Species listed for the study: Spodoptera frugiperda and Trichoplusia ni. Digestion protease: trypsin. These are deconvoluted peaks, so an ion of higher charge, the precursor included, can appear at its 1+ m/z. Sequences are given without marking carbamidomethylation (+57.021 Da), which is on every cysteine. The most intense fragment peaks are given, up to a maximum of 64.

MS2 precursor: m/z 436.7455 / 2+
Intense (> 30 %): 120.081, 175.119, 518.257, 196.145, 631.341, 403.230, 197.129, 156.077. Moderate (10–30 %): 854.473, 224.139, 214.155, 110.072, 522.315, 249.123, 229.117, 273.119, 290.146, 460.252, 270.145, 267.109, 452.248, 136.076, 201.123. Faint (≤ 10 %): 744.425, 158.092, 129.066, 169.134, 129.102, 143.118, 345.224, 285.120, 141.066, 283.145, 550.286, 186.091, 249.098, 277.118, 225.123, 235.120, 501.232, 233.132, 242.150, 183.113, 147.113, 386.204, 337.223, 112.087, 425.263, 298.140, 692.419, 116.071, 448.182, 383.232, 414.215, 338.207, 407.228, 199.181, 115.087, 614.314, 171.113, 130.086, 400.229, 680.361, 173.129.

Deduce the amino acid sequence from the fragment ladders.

For the precursor at m/z 436.7455 in charge state 2+, the neutral mass is 871.476 Da.

In the y series, reading runs from the C-terminus and begins at water plus a proton (19.018):
y1 175.119: +156.101 = R
y2 290.146: +115.027 = D
y3 403.230: +113.084 = L/I
y4 518.257: +115.027 = D
y5 631.341: +113.084 = L/I
y6 744.425: +113.084 = L/I
Last y -> MH+ (whole peptide): 128.06 = Q

Peptide: QLLDLDR | calculated mass: 871.476 Da. The steps do not tell L from I, so the letters chosen there are not shown by the ladders.

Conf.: 99%
Interpreted peaks:
| m/z | ion |
|---|---|
| 175.119 | y1 |
| 518.257 | y4 |
| 631.341 | y5 |
| 403.230 | y3 |
| 224.139 | b2-H2O |
| 214.155 | a2 |
| 229.117 | internal-LD |
| 273.119 | y2-NH3 |
| 290.146 | y2 |
| 452.248 | b4-H2O |
| 201.123 | internal-LD-CO |
| 744.425 | y6 |
| 158.092 | y1-NH3 |
| 225.123 | b2-NH3 |
| 501.232 | y4-NH3 |
| 242.150 | b2 |
| 386.204 | y3-NH3 |
| 337.223 | b3-H2O |
| 112.087 | imm. R-NH3 |
| 338.207 | b3-NH3 |
| 614.314 | y5-NH3 |
| 680.361 | b6-H2O |